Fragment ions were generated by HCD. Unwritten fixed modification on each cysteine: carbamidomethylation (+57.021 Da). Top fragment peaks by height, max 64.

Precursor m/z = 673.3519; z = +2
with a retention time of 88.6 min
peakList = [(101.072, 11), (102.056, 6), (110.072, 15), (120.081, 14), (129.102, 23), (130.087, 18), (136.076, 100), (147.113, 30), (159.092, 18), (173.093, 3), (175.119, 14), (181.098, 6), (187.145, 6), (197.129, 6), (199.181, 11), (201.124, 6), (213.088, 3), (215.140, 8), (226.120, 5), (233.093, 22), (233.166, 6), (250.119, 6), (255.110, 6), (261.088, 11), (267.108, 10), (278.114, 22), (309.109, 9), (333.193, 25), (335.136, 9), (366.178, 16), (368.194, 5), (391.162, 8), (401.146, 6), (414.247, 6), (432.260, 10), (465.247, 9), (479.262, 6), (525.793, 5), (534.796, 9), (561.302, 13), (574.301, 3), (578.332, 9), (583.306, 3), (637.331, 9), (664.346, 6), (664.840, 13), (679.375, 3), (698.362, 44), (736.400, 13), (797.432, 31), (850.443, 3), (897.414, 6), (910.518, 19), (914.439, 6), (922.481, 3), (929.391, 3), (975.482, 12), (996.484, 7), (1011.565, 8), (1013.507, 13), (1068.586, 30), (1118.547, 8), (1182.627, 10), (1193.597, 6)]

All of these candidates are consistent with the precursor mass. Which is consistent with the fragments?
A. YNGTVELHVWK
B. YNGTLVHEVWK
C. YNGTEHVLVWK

The answer is B. How many b and y ions match? 12 for A, 15 for B and 12 for C.

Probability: 0.99
Fragment ions:
mz,ion
102.056,imm E
110.072,imm H
129.102,y1-H2O
130.087,y1-NH3
136.076,imm Y
147.113,y1
159.092,imm W
187.145,internal TL-CO
197.129,internal TL-H2O
215.140,internal TL
250.119,a2
261.088,b2-NH3
267.108,internal HE
278.114,b2
333.193,y2
335.136,b3
366.178,internal VHE
432.260,y3
465.247,internal VHEV
479.262,internal LVHE
525.793,y9-H2O++
534.796,y9++
561.302,y4
583.306,y10-NH3++
664.346,p-H2O++
664.840,p-NH3++
698.362,y5
797.432,y6
897.414,b8-NH3
910.518,y7
914.439,b8
996.484,b9-NH3
1011.565,y8
1013.507,b9
1068.586,y9
1182.627,y10